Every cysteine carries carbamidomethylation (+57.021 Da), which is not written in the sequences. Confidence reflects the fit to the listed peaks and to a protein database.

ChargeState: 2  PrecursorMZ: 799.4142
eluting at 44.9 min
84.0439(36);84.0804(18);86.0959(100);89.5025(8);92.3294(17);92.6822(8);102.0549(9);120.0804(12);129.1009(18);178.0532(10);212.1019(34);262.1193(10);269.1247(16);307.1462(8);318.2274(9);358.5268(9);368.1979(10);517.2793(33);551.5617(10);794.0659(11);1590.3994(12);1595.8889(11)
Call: NPGVWLNTAQPLCK
Match confidence: probable, 90%
Alternative assignments: n/a
Mass error: +3.5 ppm; Intensity explained: 67%; Cleavages seen: 5 of 13; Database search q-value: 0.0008; Protein match: Methyl-CpG-binding domain protein 3 (Mbd3, Q9Z2D8); Location: 203-216; Species: Mus musculus; Neutral mass: 1596.814 Da; Residues the ladder does not order: N1-P2, W5-Q10, P11-L12, C13-K14
Assignments: {"imm Q-NH3": 84.0439, "imm K-NH3": 84.0804, "imm L/I": 86.0959, "y1-H2O": 129.1009, "b2": 212.1019, "b3": 269.1247, "y2": 307.1462, "b4": 368.1979, "y4": 517.2793}

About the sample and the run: Species of origin: Mus musculus. Sample conditions: material: neural progenitor cells (CD133+CD24–), lateral ganglionic eminence; genotype: Tet-on H2B-GFP transgenic; treatment: doxycycline pulse at E9.5; time: embryonic day 17.5. The enzyme used for digestion was trypsin. Instrument | Q Exactive.